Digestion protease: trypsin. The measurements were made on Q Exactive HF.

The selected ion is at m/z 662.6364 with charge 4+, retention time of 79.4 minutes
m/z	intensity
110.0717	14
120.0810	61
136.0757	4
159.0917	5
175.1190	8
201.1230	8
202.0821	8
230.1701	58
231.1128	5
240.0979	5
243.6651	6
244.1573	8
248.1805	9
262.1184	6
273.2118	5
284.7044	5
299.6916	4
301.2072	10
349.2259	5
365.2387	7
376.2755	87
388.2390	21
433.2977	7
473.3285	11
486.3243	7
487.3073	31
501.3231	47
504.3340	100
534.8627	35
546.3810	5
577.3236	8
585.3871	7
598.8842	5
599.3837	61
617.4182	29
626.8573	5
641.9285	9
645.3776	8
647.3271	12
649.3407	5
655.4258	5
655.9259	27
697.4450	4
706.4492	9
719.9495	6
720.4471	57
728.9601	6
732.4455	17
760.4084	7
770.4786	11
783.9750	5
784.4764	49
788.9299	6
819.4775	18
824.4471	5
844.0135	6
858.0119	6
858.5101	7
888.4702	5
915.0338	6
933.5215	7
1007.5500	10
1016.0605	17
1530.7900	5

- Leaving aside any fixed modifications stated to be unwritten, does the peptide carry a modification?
  Yes. On the peptide: a TMT 6/10/11-plex tag on the N-terminus, a TMT 6/10/11-plex tag on K6 and a TMT 6/10/11-plex tag on K17.

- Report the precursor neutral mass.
  Result 2646.516 Da; calc: (m/z − 1.00728) × 4.

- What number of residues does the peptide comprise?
  The peptide has 17 residues.

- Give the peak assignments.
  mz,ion
504.3340,y_2
376.2755,y_1
120.0810,imm(F)
599.3837,b_7++
230.1701,whole tag
720.4471,b_9++
784.4764,b_10++
501.3231,b_3
534.8627,b_6++
487.3073,y_2-NH3
617.4182,y_3
655.9259,b_8++
388.2390,b_2
819.4775,y_5
1016.0605,b_14++
732.4455,y_4
473.3285,a_3
301.2072,b_1
1007.5500,b_14-NH3++
244.1573,y_2-NH3++
201.1230,int SI
202.0821,int NS
933.5215,y_6
858.5101,b_11++ 13C
486.3243,y_2-H2O
262.1184,int FN
858.0119,b_11++
915.0338,b_12++
273.2118,a_1
697.4450,int PLK(+229.16)E

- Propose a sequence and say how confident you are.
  {"(+229.16)-ASIPLK(+229.16)ELEQFNSDIQK(+229.16)": "99%"}

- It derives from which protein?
  Dystrophin (DMD, A0A9L0RJK9), residues 1918 to 1934.

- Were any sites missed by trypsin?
  1 altogether: after K6.